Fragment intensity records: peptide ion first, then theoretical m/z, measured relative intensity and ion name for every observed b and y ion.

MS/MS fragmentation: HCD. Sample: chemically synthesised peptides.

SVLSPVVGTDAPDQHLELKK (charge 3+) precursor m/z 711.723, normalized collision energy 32
147.113/10 y1
187.108/100 b2
275.208/14 y2
300.192/40 b3
384.242/1 y6^2+
387.224/21 b4
388.292/10 y3
448.272/3 y7^2+
517.334/10 y4
554.311/13 y9^2+
589.830/21 y10^2+
630.419/9 y5
647.344/6 y11^2+
697.867/9 y12^2+
726.378/47 y13^2+
775.912/63 y14^2+
825.446/11 y15^2+
873.973/100 y16^2+
895.536/11 y7
917.489/37 y17^2+
974.031/21 y18^2+
1107.616/40 y9
1178.653/24 y10
1293.680/11 y11
1394.727/7 y12
1451.749/26 y13
1550.817/6 y14

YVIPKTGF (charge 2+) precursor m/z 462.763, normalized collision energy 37
166.086/32 y1
223.108/9 y2
263.139/54 b2
275.155/5 y5^2+
324.155/9 y3
452.250/28 y4
549.303/100 y5
662.387/29 y6
761.456/3 y7

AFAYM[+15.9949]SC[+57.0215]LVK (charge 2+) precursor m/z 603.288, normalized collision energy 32
147.113/18 y1
219.113/100 b2
246.181/12 y2
290.150/28 b3
359.265/8 y3
377.185/2 y6^2+
458.717/18 y7^2+
494.236/2 y8^2+
519.296/9 y4
567.770/2 y9^2+
606.328/43 y5
753.363/47 y6
916.427/42 y7
987.464/63 y8
1134.532/2 y9

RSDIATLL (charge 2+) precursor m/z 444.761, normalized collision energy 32
132.102/52 y1
244.140/1 b2
245.186/21 y2
272.148/3 b5^2+
322.672/4 b6^2+
359.167/28 b3
472.251/36 b4
543.289/46 b5
644.336/100 b6
757.420/32 b7

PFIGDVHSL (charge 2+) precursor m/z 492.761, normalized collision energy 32
110.071/49 imm(H)
132.102/7 y1
219.134/11 y2
245.128/100 b2
356.193/62 y3
358.213/10 b3
383.698/15 b7^2+
415.234/2 b4
427.214/7 b8^2+
455.261/25 y4
530.261/17 b5
570.288/5 y5
627.310/52 y6
629.329/9 b6
740.394/60 y7
766.388/3 b7
887.462/42 y8

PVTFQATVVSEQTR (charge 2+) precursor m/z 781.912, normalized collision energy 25
175.119/5 y1
197.128/52 b2
276.167/5 y2
298.176/53 b3
404.225/10 y3
445.245/18 b4
533.268/10 y4
559.794/5 y10^2+
573.303/33 b5
620.300/55 y5
633.328/3 y11^2+
644.340/30 b6
683.852/7 y12^2+
719.368/77 y6
745.388/10 b7
818.437/38 y7
844.456/10 b8
919.484/83 y8
943.525/13 b9
990.521/100 y9
1030.557/2 b10
1118.580/62 y10
1265.648/48 y11
1366.696/73 y12
1465.765/7 y13

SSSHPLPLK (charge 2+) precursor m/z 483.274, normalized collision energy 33
147.113/90 y1
175.071/8 b2
260.197/19 y2
305.153/5 b6^2+
352.726/15 y6^2+
353.680/9 b7^2+
357.250/100 y3
396.242/8 y7^2+
399.162/41 b4
439.758/7 y8^2+
470.334/11 y4
496.215/14 b5
567.386/72 y5
609.299/82 b6
704.445/7 y6
706.352/16 b7
819.436/26 b8
878.509/4 y8

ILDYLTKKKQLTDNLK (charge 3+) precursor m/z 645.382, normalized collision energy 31
147.113/24 y1
227.175/22 b2
260.197/6 y2
342.202/15 b3
374.240/11 y3
505.266/4 b4
590.314/7 y5
658.898/19 y11^2+
703.398/7 y6
715.440/15 y12^2+
780.953/3 b13^2+
796.972/20 y13^2+
831.457/7 y7
837.975/6 b14^2+
854.486/100 y14^2+
894.517/5 b15^2+
911.028/30 y15^2+
959.552/6 y8
1087.647/6 y9

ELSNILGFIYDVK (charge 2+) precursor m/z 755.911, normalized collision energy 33
147.113/35 y1
243.134/61 b2
246.181/78 y2
330.166/12 b3
361.208/49 y3
444.209/35 b4
524.271/65 y4
557.293/24 b5
637.356/26 y5
670.377/3 b6
727.398/1 b7
784.424/16 y6
841.445/100 y7
874.467/1 b8
954.529/93 y8
1067.614/14 y9
1181.656/9 y10
1268.688/20 y11

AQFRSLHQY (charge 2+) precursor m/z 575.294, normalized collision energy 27
182.081/2 y1
200.103/7 b2
310.140/21 y2
420.727/30 b7^2+
447.199/10 y3
475.746/4 y7^2+
484.757/100 b8^2+
503.272/3 b4
539.775/4 y8^2+
590.305/2 b5
647.315/2 y5
703.389/20 b6
803.416/2 y6
840.448/68 b7
950.484/8 y7

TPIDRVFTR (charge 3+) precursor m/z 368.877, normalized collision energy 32
175.119/9 y1
199.108/1 b2
276.167/2 y2
339.706/22 y5^2+
397.219/30 y6^2+
423.235/5 y3
453.761/100 y7^2+
502.288/53 y8^2+
522.303/6 y4

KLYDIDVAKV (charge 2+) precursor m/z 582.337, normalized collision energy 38
118.086/5 y1
242.186/16 b2
246.181/100 y2
317.218/42 y3
405.250/21 b3
416.287/16 y4
520.277/26 b4
531.314/11 y5
633.361/16 b5
644.398/11 y6
748.388/53 b6
759.425/16 y7
847.456/16 b7
918.493/11 b8
922.488/26 y8
1035.572/5 y9